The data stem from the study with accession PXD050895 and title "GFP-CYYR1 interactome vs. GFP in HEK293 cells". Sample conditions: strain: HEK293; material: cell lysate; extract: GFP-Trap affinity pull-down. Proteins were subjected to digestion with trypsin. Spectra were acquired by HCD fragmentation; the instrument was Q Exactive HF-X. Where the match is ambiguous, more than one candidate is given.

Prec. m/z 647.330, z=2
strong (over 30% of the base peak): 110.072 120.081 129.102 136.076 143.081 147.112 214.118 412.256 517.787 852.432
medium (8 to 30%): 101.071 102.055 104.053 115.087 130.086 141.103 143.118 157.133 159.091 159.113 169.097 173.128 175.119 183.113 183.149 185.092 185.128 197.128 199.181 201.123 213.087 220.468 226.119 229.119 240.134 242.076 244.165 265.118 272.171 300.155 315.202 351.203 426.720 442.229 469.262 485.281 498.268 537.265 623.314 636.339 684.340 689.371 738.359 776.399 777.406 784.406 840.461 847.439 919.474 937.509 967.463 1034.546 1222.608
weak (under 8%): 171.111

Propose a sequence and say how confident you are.
AAALDPAWPEPR
Match confidence: near certain, 99%

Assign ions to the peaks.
[(102.055, "immonium E"), (115.087, "a_2"), (143.081, "b_2"), (159.091, "immonium W"), (175.119, "y_1"), (214.118, "b_3"), (272.171, "y_2"), (300.155, "internal ALD"), (426.720, "y_7++"), (442.229, "b_5"), (498.268, "y_4"), (684.340, "y_5"), (738.359, "y_6-NH3"), (852.432, "y_7"), (967.463, "y_8"), (1222.608, "y_11")]

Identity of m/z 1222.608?
The identity of the m/z 1222.608 peak is y_11: the last 11 residues (AALDPAWPEPR), charge 1+.

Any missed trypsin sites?
Missed cleavages: none.